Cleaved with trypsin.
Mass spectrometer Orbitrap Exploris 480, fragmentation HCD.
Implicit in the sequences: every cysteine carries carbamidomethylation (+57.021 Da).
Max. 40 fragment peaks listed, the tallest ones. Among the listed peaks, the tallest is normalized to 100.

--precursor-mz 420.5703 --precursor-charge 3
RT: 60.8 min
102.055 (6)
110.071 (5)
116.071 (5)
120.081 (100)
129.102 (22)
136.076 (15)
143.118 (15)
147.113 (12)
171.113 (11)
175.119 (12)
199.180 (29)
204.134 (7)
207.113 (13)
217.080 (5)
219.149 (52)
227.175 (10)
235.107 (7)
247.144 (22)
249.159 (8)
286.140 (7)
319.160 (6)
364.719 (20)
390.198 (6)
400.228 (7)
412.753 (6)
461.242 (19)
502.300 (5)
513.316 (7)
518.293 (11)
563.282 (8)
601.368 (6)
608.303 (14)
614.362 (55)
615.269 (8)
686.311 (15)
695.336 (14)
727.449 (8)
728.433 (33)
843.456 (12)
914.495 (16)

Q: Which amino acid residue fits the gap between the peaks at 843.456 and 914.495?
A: A difference of 71.039 is observed; it matches alanine (A), residue mass 71.037.

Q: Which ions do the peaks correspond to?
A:
- 147.11: y1
- 518.29: y4
- 728.43: y6
- 364.72: y6++
- 843.46: y7
- 914.50: y8
- 247.14: b2
- 129.10: y1-H2O
- 219.15: a2
- 143.12: internal VA-CO
- 171.11: internal VA
- 286.14: internal VAD
- 102.06: E immonium
- 120.08: F immonium

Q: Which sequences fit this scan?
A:
* VFVADPIENKK: 0.99

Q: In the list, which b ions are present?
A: b2.

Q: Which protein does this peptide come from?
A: Aspartate-semialdehyde dehydrogenase (asd, Q1MA42, Rhizobium johnstonii), residues 177 to 187; number of other genes with the same peptide: 2.

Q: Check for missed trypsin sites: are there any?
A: Missed sites: 1, after K10.

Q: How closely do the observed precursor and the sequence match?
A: Against the calculated m/z of 420.5713, the error is -2.4 ppm.